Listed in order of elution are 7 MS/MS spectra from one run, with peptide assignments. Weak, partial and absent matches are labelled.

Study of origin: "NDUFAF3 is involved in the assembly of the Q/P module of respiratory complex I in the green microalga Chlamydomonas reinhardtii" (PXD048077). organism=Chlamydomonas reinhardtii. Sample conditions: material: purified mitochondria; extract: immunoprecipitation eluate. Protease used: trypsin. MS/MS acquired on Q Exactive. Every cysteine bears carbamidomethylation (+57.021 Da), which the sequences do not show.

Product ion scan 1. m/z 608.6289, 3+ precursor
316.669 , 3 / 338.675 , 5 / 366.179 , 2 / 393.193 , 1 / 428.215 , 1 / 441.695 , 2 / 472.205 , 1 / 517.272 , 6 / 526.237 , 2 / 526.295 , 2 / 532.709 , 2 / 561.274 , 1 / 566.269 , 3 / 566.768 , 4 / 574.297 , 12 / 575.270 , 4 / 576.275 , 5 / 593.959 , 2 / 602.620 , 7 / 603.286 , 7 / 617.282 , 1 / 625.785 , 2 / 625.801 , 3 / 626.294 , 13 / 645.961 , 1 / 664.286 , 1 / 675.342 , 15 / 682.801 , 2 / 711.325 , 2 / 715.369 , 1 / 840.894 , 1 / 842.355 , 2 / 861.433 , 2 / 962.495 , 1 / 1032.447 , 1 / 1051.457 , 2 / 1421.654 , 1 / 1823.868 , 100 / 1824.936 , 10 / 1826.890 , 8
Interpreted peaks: 517.272 y5; 574.297 y6 +G; 675.342 y7 +T; 861.433 y9 +SV; 962.495 y10 +T; 575.270 b12++; 625.785 b13++ +T; 682.801 b15++ +GG; 1421.654 b16 +G; 711.325 b16++; 1032.447 b11-H2O; 566.269 b12-H2O++; 602.620 p-H2O+++; 1823.868 p; 566.768 b12-H2O++ 13C
Call: LGHHGTGDSTSVTGGGKQQ
Confidence in the match: 0.90
Competing matches: n/a
PTMs: none | Mass error: +5.0 ppm | Backbone bonds with an ion: 7 of 18 | Residues the ladder does not order: L1-S9, S11-V12, K17-Q19

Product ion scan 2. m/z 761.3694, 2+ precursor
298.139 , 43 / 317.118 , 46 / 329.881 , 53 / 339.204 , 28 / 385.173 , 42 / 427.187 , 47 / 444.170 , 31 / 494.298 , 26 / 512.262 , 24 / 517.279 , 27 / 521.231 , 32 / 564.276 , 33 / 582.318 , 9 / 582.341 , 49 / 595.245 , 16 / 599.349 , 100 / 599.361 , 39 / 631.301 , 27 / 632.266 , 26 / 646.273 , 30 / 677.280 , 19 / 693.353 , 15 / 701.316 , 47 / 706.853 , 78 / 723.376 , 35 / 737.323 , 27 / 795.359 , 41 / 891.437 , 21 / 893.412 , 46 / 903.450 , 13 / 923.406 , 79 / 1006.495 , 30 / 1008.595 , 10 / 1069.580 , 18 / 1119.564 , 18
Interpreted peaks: 599.349 y5; 1006.495 y8 +DYE; 1119.564 y9 +L; 631.301 b6; 923.406 b8 +YE; 582.318 y5-NH3; 298.139 b3-H2O; 385.173 b4-H2O; 339.204 int PIQ; 521.231 int LDYE
Call: VSESLDYEPIQNK
Confidence in the match: 0.65
Competing matches: n/a

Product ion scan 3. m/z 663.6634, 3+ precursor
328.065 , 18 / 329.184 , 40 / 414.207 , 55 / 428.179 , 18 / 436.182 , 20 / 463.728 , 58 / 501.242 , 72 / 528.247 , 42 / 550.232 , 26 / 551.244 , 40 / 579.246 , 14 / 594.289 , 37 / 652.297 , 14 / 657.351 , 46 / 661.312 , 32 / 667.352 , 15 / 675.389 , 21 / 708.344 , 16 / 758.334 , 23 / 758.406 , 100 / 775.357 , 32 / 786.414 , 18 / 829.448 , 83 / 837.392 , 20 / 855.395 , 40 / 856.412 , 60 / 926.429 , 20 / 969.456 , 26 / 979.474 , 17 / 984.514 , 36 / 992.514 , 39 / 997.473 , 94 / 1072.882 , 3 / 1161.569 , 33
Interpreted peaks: 657.351 y6; 329.184 y6++; 758.406 y7 +T; 829.448 y8 +A; 992.514 y9 +Y; 501.242 b4; 855.395 b8; 926.429 b9 +A; 463.728 b9++; 997.473 b10 +A; 708.344 b7-H2O; 837.392 b8-H2O; 979.474 b10-H2O; 428.179 int TPDN
Call: HSLYPAGEAAYATPDNIAK
Confidence in the match: 0.90
Competing matches: n/a
PTMs: none | Mass error: +2.2 ppm | Backbone bonds with an ion: 7 of 18 | Residues the ladder does not order: H1-Y4, P5-E8, P14-K19

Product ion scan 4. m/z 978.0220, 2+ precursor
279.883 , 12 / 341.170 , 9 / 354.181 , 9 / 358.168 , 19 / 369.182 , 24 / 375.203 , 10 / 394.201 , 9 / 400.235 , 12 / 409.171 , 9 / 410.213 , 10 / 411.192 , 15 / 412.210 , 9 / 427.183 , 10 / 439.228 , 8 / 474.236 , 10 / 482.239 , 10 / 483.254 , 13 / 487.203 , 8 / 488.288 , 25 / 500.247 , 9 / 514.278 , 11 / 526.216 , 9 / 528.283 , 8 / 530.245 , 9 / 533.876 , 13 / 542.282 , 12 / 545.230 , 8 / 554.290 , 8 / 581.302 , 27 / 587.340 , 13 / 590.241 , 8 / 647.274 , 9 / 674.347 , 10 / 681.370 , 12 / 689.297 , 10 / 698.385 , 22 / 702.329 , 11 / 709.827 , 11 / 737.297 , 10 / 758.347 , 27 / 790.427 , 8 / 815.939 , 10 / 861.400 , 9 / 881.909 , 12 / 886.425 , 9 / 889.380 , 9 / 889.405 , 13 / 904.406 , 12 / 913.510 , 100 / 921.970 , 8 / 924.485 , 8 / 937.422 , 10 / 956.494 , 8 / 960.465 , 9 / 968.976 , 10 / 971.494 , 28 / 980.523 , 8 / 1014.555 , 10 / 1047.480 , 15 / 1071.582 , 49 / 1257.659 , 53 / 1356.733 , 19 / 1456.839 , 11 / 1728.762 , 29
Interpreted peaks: 400.235 y3 +QPR; 790.427 y6 +YQV; 1257.659 y10; 1356.733 y11 +V; 358.168 b5; 500.247 b7 +AA; 698.385 b9 +VV; 924.485 b11 +PE; 1014.555 y8-NH3; 411.192 b6-H2O; 482.239 b7-H2O; 581.302 b8-H2O
Call: GAGTAAAVVPELQYQVQPR
Confidence in the match: 0.90
Competing matches: n/a
PTMs: none | Mass error: +1.1 ppm | Backbone bonds with an ion: 7 of 18 | Residues the ladder does not order: G1-A5, P10-E11, L12-Q13, Y14-V16, Q17-R19

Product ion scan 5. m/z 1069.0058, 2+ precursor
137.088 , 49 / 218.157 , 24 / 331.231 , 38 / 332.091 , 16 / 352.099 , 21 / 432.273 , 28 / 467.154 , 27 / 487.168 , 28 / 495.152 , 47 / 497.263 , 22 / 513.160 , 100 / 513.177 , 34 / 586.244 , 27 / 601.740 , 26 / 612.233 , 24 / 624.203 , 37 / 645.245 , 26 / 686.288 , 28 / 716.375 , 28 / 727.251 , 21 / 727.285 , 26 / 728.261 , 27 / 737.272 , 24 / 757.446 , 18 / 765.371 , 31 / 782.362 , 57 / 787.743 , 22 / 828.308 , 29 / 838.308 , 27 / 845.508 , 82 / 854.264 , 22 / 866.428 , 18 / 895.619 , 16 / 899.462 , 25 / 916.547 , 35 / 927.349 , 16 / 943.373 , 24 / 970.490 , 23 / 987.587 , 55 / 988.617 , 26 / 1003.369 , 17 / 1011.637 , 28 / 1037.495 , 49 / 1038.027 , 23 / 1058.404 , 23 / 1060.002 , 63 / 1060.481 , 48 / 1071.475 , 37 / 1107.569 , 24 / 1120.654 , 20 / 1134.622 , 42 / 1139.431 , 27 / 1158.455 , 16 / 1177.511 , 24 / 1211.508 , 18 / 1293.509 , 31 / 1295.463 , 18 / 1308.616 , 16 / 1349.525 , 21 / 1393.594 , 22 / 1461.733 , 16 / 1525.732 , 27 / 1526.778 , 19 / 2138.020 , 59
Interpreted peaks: 331.231 y3 +LAK; 845.508 y9; 916.547 y10 +A; 987.587 y11 +A; 1134.622 y12 +M(+15.99); 1525.732 y15 +DEF; 513.160 b4; 612.233 b5 +V; 727.251 b6 +D; 1003.369 b8 +EF; 1349.525 b12; 332.091 b3-H2O; 495.152 b4-H2O; 838.308 b7-H2O; 1060.002 p-H2O++; 1060.481 p-NH3++
Call: M(+15.99)DSYVDEFM(+15.99)AAGGSLVTLAK
Confidence in the match: 0.90
Competing matches: n/a
PTMs: oxidation on M1 and oxidation on M9 | Mass error: +10.1 ppm | Backbone bonds with an ion: 9 of 19 | Residues the ladder does not order: M1-Y4, E7-F8, G13-T17, L18-K20

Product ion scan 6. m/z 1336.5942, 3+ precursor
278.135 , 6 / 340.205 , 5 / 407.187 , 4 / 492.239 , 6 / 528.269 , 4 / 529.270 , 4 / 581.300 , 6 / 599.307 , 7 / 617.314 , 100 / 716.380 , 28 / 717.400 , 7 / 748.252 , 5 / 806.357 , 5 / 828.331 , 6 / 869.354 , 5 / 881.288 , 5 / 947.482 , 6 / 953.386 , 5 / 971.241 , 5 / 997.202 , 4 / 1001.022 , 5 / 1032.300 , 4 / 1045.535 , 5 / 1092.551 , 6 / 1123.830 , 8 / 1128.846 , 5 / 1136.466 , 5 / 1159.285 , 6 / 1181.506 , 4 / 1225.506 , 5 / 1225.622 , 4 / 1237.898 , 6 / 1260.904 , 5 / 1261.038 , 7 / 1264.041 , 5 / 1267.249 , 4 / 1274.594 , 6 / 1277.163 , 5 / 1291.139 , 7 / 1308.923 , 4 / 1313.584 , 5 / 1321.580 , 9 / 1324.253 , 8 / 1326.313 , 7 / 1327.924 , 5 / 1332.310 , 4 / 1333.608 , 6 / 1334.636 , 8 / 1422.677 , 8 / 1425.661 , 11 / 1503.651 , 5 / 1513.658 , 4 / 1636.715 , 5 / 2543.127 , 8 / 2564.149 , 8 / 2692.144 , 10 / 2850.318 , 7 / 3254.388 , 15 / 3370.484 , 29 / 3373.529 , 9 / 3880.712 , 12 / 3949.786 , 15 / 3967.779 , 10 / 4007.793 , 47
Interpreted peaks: none made
Call: unidentified

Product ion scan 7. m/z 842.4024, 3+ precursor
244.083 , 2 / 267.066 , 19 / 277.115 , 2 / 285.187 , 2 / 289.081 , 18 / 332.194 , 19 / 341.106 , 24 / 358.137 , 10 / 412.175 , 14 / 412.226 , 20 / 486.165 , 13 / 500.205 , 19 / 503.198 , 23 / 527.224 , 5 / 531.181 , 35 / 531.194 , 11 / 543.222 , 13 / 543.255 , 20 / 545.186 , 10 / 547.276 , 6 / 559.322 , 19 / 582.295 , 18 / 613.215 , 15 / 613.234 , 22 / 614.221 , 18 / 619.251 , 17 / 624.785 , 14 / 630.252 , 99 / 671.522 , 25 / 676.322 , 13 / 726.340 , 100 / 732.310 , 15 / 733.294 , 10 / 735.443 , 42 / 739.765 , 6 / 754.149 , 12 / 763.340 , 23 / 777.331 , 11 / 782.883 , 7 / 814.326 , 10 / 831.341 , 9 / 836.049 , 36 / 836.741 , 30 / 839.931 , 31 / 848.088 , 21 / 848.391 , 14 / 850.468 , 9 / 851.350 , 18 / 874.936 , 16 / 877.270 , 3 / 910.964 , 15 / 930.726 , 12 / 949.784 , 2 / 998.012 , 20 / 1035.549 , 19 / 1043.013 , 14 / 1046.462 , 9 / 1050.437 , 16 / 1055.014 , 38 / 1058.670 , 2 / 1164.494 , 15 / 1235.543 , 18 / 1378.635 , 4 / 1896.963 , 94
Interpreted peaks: 735.443 y7; 850.468 y8 +D; 1035.549 y10 +NA; 726.340 y14++; 782.883 y15++ +L; 874.936 y17++ +AL; 998.012 y19++ +VF; 1055.014 y20++ +N; 289.081 b2 +(+42.01)-MD; 531.181 b4 +QN; 630.252 b5 +V; 777.331 b6 +F; 613.234 b5-NH3; 831.341 b7-NH3; 836.741 p-NH3+++; 332.194 int FAL
Call: (+42.01)-MDQNVFALLGDDENADPHVLAAK
Confidence in the match: 0.90
Competing matches: n/a
PTMs: acetylation on the N-terminus | Mass error: -2.0 ppm | Backbone bonds with an ion: 10 of 22 | Residues the ladder does not order: M1-D2, A7-L8, G10-E13, N14-A15, P17-K23